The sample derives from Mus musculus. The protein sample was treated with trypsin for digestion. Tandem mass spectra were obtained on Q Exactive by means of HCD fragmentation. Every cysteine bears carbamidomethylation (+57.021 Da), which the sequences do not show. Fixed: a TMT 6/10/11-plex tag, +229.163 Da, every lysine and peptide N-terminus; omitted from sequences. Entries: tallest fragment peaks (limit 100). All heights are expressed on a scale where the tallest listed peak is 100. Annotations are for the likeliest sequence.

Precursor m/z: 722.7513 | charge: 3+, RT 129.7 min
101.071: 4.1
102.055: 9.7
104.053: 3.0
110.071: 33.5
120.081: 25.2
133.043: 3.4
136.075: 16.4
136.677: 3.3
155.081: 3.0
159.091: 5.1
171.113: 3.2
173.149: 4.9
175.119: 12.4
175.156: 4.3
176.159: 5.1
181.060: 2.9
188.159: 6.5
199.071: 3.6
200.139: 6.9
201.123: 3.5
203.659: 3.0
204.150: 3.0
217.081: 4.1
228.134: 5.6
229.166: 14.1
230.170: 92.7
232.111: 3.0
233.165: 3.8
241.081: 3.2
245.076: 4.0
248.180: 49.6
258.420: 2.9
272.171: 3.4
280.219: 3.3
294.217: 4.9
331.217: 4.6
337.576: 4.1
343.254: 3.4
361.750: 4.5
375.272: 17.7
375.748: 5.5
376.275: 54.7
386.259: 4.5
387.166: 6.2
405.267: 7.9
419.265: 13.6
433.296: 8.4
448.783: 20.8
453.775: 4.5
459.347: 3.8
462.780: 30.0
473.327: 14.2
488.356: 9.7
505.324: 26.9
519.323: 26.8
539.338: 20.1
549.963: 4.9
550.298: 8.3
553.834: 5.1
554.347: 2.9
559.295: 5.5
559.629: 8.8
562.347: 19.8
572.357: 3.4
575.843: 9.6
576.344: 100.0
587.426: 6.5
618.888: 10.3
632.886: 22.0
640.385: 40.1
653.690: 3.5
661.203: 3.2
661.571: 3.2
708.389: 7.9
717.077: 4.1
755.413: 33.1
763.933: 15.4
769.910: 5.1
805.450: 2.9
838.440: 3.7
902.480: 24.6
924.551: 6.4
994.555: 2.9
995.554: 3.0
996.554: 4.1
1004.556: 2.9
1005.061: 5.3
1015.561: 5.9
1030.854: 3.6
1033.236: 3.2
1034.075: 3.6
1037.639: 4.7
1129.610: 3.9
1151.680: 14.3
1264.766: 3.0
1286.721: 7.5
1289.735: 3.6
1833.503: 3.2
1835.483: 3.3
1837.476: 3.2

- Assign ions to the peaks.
  576.344 = b6²⁺ | 230.170 = intact tag | 376.275 = y1 | 640.385 = y3 | 755.413 = y4 | 462.780 = b4²⁺ | 519.323 = b5²⁺ | 120.081 = immonium F | 902.480 = y5 | 632.886 = b7²⁺ | 539.338 = y2 | 136.075 = immonium Y | 763.933 = b9²⁺ | 1151.680 = b6 | 419.265 = b3²⁺ | 200.139 = LN-CO internal | 587.426 = b1 | 924.551 = b4 | 1015.561 = y6 | 228.134 = LN internal | 375.748 = b2²⁺ | 294.217 = b1²⁺ | 1037.639 = b5 | 453.775 = b4-H2O²⁺ | 717.077 = parent-NH3³⁺ | 217.081 = DT internal | 1129.610 = y7 | 199.071 = DT-H2O internal | 201.123 = SL internal | 1264.766 = b7 | 805.450 = b10-H2O²⁺

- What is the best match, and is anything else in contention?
  KYSSLNLFDTYK - secure, 99%

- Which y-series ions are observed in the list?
  y1, y2, y3, y4, y5, y6 and y7.

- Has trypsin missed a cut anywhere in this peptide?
  1 missed, following K1.

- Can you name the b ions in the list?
  b1, b2, b3, b4, b5, b6, b7 and b9.

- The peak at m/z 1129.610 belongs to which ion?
  You are looking at y7 at m/z 1129.610, which corresponds to the last 7 residues (NLFDTYK), charge 1+.